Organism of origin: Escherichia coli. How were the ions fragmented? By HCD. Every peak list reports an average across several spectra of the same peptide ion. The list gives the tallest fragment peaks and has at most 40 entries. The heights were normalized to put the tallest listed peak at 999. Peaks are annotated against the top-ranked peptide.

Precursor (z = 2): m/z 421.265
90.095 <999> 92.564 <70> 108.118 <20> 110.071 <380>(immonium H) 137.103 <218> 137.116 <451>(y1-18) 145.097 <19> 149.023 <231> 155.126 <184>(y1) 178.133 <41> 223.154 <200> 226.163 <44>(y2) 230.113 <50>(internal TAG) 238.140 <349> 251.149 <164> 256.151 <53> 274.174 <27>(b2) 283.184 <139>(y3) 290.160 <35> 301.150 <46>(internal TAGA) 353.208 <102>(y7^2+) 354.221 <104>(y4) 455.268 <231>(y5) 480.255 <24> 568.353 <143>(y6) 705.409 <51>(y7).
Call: K[+8.0142]HITAGAK[+8.0142] - 99%
Modified residues: a heavy SILAC label on K1 and a heavy SILAC label on K8; Calculated mass: 840.5152 Da; Bonds covered: 7 of 7; From protein: Glyceraldehyde-3-phosphate dehydrogenase A (gapA, P0A9B2); Order not shown by the fragments: none